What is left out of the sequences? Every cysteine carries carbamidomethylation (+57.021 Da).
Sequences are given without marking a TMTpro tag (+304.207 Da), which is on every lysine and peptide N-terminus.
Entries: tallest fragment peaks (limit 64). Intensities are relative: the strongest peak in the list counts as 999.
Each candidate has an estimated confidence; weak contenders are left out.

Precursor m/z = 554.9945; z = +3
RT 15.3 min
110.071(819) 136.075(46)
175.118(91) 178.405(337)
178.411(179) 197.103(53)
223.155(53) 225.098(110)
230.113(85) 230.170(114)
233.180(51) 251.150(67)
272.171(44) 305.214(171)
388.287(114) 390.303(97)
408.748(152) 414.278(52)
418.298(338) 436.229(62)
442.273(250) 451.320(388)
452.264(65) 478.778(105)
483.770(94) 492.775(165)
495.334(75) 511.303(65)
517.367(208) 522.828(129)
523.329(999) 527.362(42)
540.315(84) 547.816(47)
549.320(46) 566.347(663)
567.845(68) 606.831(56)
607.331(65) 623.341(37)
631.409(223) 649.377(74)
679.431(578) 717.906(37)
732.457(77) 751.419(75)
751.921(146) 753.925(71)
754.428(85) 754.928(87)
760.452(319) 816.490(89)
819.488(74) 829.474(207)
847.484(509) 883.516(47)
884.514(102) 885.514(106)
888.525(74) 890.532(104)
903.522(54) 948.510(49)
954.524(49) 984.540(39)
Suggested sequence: IVNESHLDK (confidence 0.99)
Modifications: only the fixed ones
Elemental formula: C61[13C]14H125N15[15N]4O22
Calculated mass: 1661.9598 Da
Precursor mass error: +1.1 ppm
Source protein: Centriolar coiled-coil protein of 110 kDa (CCP110, O43303)
Labelled peaks:
451.320	y1
566.347	y2
679.431	y3
816.490	y4
408.748	y4++
903.522	y5
452.264	y5++
623.341	y8++
418.298	b1
517.367	b2
631.409	b3
760.452	b4
847.484	b5
984.540	b6
492.775	b6++
549.320	b7++
606.831	b8++
885.514	y5-H2O
829.474	b5-H2O
483.770	b6-H2O++
540.315	b7-H2O++
390.303	a1
732.457	a4
819.488	a5
197.103	internal-SH-CO
223.155	internal-HL-CO
225.098	internal-SH
251.150	internal-HL
110.071	imm(H)
305.214	cleaved tag
607.331	b8++ isotope

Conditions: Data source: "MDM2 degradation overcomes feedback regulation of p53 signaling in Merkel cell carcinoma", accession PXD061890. In terms of species, the sample is from Homo sapiens. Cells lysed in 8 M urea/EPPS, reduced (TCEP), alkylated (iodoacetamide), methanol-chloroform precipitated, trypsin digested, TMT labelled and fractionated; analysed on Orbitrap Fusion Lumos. Digestion of the proteins employed trypsin. Instrument: Orbitrap Fusion Lumos, HCD.